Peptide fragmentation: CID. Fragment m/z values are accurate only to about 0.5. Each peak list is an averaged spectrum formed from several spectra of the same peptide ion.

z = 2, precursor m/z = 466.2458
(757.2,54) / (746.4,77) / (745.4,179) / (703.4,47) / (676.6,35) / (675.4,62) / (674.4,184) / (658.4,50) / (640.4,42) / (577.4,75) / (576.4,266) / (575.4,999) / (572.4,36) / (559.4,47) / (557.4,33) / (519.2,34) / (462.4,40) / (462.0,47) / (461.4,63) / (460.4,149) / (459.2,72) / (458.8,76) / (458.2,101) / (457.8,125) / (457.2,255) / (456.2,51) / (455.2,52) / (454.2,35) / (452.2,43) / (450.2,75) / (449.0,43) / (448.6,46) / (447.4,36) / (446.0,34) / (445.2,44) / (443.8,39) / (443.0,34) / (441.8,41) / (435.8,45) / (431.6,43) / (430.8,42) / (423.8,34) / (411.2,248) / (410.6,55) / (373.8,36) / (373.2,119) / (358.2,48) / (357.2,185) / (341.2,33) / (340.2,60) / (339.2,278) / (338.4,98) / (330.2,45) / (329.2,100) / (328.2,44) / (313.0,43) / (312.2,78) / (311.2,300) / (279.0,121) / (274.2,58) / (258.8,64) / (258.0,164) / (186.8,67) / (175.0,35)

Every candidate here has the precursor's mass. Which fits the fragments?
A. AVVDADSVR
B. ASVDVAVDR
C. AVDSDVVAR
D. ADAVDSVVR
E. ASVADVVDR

D fits best. Counting the matched b and y ions gives 6 for A, 8 for B, 6 for C, 14 for D and 7 for E.

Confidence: confident, 99%
Annotated peaks: 175.0 is y1, 258.0 is b3, 274.2 is y2, 339.2 is b4-H2O, 357.2 is b4, 358.2 is b4 iso1, 373.2 is y3, 454.2 is b5-H2O, 457.2 is prec-H2O(2+), 460.4 is y4, 461.4 is y4 iso1, 557.4 is y5-H2O, 575.4 is y5, 576.4 is y5 iso1, 658.4 is b7, 674.4 is y6, 675.4 is y6 iso1, 745.4 is y7, 746.4 is y7 iso1